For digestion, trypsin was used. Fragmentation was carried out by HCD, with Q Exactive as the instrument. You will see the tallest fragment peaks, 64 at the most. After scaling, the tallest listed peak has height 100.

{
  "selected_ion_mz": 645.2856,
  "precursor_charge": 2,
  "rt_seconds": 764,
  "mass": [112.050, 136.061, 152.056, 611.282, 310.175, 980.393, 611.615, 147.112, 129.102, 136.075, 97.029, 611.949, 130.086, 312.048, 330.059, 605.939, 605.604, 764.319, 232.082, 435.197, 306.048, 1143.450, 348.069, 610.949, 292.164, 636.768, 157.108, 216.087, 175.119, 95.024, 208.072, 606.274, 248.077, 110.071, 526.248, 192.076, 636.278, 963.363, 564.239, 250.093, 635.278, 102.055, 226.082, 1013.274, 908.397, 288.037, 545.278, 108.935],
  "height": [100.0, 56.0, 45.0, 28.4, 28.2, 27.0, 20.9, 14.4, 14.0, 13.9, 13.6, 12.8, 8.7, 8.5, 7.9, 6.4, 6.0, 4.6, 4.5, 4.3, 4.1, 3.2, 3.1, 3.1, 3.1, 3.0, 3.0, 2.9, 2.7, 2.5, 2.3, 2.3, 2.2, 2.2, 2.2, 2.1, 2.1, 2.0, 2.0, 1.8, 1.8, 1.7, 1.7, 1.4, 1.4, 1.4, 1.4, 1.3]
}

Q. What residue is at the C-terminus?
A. K (lysine).

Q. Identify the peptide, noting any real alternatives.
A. RYDEAETDYK, very high, 99%

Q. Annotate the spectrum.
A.
* 147.112 = y1
* 310.175 = y2
* 526.248 = y4
* 435.197 = b3
* 564.239 = b4
* 635.278 = b5
* 764.319 = b6
* 980.393 = b8
* 1143.450 = b9
* 129.102 = y1-H2O
* 130.086 = y1-NH3
* 292.164 = y2-H2O
* 963.363 = b8-NH3
* 636.278 = prec-H2O++
* 636.768 = prec-NH3++
* 102.055 = imm(E)
* 136.075 = imm(Y)

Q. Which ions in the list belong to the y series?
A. y1, y2 and y4.

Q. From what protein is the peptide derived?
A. Tetratricopeptide repeat family protein (CCNA_01396, A0A0H3C996), residues 195 to 204.

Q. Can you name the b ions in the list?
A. b3, b4, b5, b6, b8 and b9.